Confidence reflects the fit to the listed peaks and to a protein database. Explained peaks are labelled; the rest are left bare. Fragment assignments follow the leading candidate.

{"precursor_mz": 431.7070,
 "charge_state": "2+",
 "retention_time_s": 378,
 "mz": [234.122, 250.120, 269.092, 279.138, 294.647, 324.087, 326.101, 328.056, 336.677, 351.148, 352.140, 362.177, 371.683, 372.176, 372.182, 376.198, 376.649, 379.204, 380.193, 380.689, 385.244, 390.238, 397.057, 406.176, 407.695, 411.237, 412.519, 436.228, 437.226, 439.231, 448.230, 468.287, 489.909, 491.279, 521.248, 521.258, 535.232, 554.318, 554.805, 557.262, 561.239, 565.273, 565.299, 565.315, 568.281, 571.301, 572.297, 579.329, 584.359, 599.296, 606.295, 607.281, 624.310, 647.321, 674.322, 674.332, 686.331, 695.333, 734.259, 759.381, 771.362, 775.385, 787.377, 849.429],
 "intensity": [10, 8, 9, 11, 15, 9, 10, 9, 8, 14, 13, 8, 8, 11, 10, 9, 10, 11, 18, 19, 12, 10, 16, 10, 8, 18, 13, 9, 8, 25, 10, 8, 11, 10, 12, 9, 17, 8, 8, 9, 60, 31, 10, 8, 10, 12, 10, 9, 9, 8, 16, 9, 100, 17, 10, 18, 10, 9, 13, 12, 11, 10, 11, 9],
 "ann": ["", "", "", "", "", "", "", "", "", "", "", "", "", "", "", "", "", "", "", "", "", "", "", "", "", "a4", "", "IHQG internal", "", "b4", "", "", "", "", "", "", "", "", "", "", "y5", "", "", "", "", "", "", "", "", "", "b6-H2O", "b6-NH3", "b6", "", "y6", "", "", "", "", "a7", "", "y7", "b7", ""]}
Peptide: STIHQGYG
Confidence: 0.99
Other candidates: none
Modifications: none | Share of listed intensity explained: 32% | From protein: Pancreatic secretory granule membrane major glycoprotein GP2 (Gp2, Q9D733) | Taxon: Mus musculus | Precursor neutral mass: 861.399 Da | Residues the ladder does not order: Q5-G6

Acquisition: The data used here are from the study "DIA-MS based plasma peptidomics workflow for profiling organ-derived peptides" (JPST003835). Material from Mus musculus was analysed. Recorded for this sample: material: pancreas; extract: endogenous peptide extract. There was no protease digestion in this experiment. The spectra were recorded on timsTOF HT.